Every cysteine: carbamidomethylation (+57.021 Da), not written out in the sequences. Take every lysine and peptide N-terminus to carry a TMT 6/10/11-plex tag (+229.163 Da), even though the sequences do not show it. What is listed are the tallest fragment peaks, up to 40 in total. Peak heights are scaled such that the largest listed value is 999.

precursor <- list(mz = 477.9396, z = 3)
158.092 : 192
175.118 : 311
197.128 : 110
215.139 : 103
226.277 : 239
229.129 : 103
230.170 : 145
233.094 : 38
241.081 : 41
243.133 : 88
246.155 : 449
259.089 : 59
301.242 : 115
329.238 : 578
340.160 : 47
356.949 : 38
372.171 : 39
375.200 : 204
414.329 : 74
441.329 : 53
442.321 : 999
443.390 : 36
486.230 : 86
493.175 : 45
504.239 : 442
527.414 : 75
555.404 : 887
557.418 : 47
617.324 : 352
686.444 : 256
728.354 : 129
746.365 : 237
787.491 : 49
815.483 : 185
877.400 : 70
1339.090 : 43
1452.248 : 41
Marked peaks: 158.092: y1-NH3, 175.118: y1, 215.139: internal EL-CO, 229.129: y2-NH3, 230.170: whole tag, 241.081: internal EE-H2O, 243.133: internal EL, 246.155: y2, 259.089: internal EE, 301.242: a1, 329.238: b1, 375.200: y3, 414.329: a2, 442.321: b2, 486.230: y4-H2O, 504.239: y4, 527.414: a3, 555.404: b3, 617.324: y5, 686.444: b4, 728.354: y6-H2O, 746.365: y6, 787.491: a5, 815.483: b5, 877.400: y7
Best candidate: VLLMELEEAR
Reliability: very strong
Calculated mass: 1430.8006 Da | Precursor mass error: -2.5 ppm | Backbone bonds with an ion: 9 of 9 | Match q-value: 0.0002 | Source protein: Nucleoprotein TPR (TPR, P12270) | Organism: Homo sapiens

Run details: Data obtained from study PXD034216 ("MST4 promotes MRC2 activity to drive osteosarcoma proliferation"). Sample from Homo sapiens. Sample details: strain: SaOS-2; material: osteosarcoma cells; tmt mix: MST4 overexpression and empty vector control, three replicates each. Protease used: trypsin. Run on Orbitrap Fusion, fragmented with HCD.